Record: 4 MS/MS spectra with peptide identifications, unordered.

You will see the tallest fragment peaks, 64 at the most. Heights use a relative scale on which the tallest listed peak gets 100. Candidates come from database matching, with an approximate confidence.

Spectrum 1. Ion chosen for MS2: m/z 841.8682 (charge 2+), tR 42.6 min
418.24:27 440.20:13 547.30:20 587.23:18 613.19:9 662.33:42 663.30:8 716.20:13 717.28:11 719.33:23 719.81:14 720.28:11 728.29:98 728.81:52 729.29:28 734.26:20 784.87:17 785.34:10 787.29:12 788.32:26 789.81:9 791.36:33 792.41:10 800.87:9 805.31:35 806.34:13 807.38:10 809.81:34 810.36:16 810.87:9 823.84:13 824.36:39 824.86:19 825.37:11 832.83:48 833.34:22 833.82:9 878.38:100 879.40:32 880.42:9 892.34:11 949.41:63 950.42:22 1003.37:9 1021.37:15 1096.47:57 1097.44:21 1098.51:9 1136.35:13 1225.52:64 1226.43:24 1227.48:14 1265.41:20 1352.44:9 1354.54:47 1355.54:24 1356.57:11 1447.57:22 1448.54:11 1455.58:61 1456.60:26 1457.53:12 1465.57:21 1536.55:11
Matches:
- NLTEEM[Oxidation]ASQ[Deamidated]DESIAK (99%)
Calculated mass: 1681.7353 Da
Assignments:
418.24 27 y4
440.20 13 b4-H2O
547.30 20 y5
587.23 18 b5
613.19 9 y11 2+
662.33 42 y6
663.30 8 y6 M+1
716.20 13 b6-H2O
717.28 11 ?
719.33 23 ?
719.81 14 ?
720.28 11 ?
728.29 98 y13 2+
728.81 52 ?
729.29 28 ?
734.26 20 b6
784.87 17 y14 2+
785.34 10 ?
787.29 12 b7-H2O
788.32 26 b7-NH3
789.81 9 ?
791.36 33 y7
792.41 10 y7 M+1
800.87 9 ?
805.31 35 b7
806.34 13 b7 M+1
807.38 10 ?
809.81 34 ?
810.36 16 ?
810.87 9 ?
823.84 13 ?
824.36 39 ?
824.86 19 ?
825.37 11 ?
832.83 48 prec-H2O 2+
833.34 22 ?
833.82 9 ?
878.38 100 y8
879.40 32 y8 M+1
880.42 9 ?
892.34 11 b8
949.41 63 y9
950.42 22 y9 M+1
1003.37 9 b9-H2O
1021.37 15 b9
1096.47 57 y10
1097.44 21 y10 M+1
1098.51 9 ?
1136.35 13 b10
1225.52 64 y11
1226.43 24 y11 M+1
1227.48 14 ?
1265.41 20 b11
1352.44 9 b12
1354.54 47 y12
1355.54 24 y12 M+1
1356.57 11 ?
1447.57 22 b13-H2O
1448.54 11 ?
1455.58 61 y13
1456.60 26 y13 M+1
1457.53 12 ?
1465.57 21 b13
1536.55 11 b14

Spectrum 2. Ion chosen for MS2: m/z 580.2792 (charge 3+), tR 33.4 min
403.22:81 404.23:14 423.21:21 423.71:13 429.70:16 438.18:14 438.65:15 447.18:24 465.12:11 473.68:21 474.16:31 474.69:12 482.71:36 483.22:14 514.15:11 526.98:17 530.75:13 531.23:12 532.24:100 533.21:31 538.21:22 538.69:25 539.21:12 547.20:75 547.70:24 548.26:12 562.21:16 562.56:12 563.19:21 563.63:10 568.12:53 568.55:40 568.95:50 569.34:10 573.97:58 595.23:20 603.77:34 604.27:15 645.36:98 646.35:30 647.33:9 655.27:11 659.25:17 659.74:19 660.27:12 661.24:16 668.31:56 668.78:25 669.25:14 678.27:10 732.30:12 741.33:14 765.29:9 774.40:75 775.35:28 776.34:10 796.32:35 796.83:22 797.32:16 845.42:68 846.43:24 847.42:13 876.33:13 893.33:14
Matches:
- QKYEESQAELEGAQK at M+1 (99%)
Calculated mass: 1736.8217 Da
Assignments:
403.22 81 y4
404.23 14 y4 M+1
423.21 21 y8 2+
423.71 13 ?
429.70 16 ?
438.18 14 ?
438.65 15 ?
447.18 24 b7 2+
465.12 11 ?
473.68 21 ?
474.16 31 ?
474.69 12 ?
482.71 36 b8 2+
483.22 14 ?
514.15 11 ?
526.98 17 ?
530.75 13 y10 2+
531.23 12 ?
532.24 100 y5
533.21 31 y5 M+1
538.21 22 ?
538.69 25 ?
539.21 12 ?
547.20 75 b9 2+
547.70 24 ?
548.26 12 ?
562.21 16 ?
562.56 12 ?
563.19 21 ?
563.63 10 ?
568.12 53 ?
568.55 40 ?
568.95 50 ?
569.34 10 ?
573.97 58 prec-H2O 3+
595.23 20 ?
603.77 34 b10 2+
604.27 15 ?
645.36 98 y6
646.35 30 y6 M+1
647.33 9 ?
655.27 11 ?
659.25 17 ?
659.74 19 ?
660.27 12 ?
661.24 16 b5-NH3
668.31 56 b11 2+
668.78 25 ?
669.25 14 ?
678.27 10 b5
732.30 12 b13 2+ or y13-H2O 2+
741.33 14 y13 2+
765.29 9 b6
774.40 75 y7
775.35 28 y7 M+1
776.34 10 ?
796.32 35 b14 2+
796.83 22 ?
797.32 16 ?
845.42 68 y8
846.43 24 y8 M+1
847.42 13 ?
876.33 13 ?
893.33 14 b7

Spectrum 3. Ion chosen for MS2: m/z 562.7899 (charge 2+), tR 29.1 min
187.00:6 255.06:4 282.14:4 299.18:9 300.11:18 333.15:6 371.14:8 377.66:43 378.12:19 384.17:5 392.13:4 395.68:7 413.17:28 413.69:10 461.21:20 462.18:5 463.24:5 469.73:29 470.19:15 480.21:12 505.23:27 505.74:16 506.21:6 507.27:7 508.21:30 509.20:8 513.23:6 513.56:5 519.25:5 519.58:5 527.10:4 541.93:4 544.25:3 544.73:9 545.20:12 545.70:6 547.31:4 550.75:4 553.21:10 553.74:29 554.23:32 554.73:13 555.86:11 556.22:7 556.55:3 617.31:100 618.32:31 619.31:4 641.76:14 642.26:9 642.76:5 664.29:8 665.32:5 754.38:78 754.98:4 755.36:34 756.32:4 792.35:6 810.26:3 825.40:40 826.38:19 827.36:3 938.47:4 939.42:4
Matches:
- N[Deamidated]ALAHGVQSAR (98%)
Calculated mass: 1123.5734 Da
Assignments:
187.00 6 b2
255.06 4 ?
282.14 4 b3-H2O
299.18 9 ?
300.11 18 b3
333.15 6 y3
371.14 8 b4
377.66 43 y7 2+
378.12 19 ?
384.17 5 ?
392.13 4 ?
395.68 7 ?
413.17 28 y8 2+
413.69 10 ?
461.21 20 y4
462.18 5 y4 M+1
463.24 5 ?
469.73 29 y9 2+
470.19 15 ?
480.21 12 a5
505.23 27 y10 2+
505.74 16 ?
506.21 6 ?
507.27 7 ?
508.21 30 b5
509.20 8 b5 M+1
513.23 6 ?
513.56 5 ?
519.25 5 ?
519.58 5 ?
527.10 4 ?
541.93 4 ?
544.25 3 ?
544.73 9 ?
545.20 12 ?
545.70 6 ?
547.31 4 b6-H2O
550.75 4 ?
553.21 10 ?
553.74 29 ?
554.23 32 prec-H2O 2+
554.73 13 ?
555.86 11 ?
556.22 7 ?
556.55 3 ?
617.31 100 y6
618.32 31 y6 M+1
619.31 4 ?
641.76 14 ?
642.26 9 ?
642.76 5 ?
664.29 8 b7
665.32 5 ?
754.38 78 y7
754.98 4 ?
755.36 34 ?
756.32 4 ?
792.35 6 b8
810.26 3 ?
825.40 40 y8
826.38 19 y8 M+1
827.36 3 ?
938.47 4 y9
939.42 4 ?

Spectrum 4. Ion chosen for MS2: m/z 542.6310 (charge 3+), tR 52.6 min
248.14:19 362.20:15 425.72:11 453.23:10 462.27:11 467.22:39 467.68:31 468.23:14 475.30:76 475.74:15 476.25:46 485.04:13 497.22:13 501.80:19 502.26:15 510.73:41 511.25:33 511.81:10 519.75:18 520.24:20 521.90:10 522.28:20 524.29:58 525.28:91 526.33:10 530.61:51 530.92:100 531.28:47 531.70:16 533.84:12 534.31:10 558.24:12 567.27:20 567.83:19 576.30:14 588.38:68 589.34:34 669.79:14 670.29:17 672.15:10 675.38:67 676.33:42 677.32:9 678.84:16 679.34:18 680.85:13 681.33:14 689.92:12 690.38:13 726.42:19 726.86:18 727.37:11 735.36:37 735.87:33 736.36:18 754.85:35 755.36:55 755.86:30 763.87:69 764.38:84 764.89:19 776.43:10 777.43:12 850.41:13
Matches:
- VGLLHSQ[Deamidated]NTSLINTK (85%)
- VGLLHSQN[Deamidated]TSLINTK (5%)
- VGLLHSQN[Deamidated]TSLLNTK (5%)
Calculated mass: 1624.8784 Da
Assignments for the leading candidate:
248.14 19 y2
362.20 15 y3
425.72 11 b8 2+
453.23 10 ?
462.27 11 ?
467.22 39 ?
467.68 31 ?
468.23 14 ?
475.30 76 y4
475.74 15 ?
476.25 46 ?
485.04 13 ?
497.22 13 ?
501.80 19 ?
502.26 15 ?
510.73 41 y9 2+ or b10-H2O 2+
511.25 33 ?
511.81 10 ?
519.75 18 b10 2+
520.24 20 ?
521.90 10 ?
522.28 20 ?
524.29 58 ?
525.28 91 ?
526.33 10 ?
530.61 51 ?
530.92 100 ?
531.28 47 ?
531.70 16 ?
533.84 12 ?
534.31 10 ?
558.24 12 ?
567.27 20 ?
567.83 19 ?
576.30 14 b11 2+
588.38 68 y5
589.34 34 y5 M+1
669.79 14 ?
670.29 17 ?
672.15 10 ?
675.38 67 y6
676.33 42 ?
677.32 9 ?
678.84 16 y12 2+
679.34 18 ?
680.85 13 ?
681.33 14 ?
689.92 12 b13 2+
690.38 13 ?
726.42 19 ?
726.86 18 ?
727.37 11 ?
735.36 37 y13 2+
735.87 33 ?
736.36 18 ?
754.85 35 ?
755.36 55 ?
755.86 30 ?
763.87 69 ?
764.38 84 y14 2+
764.89 19 ?
776.43 10 y7
777.43 12 ?
850.41 13 b8

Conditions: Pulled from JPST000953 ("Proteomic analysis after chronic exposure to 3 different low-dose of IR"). Protease used: trypsin. Fragment m/z values are accurate only to about 0.5.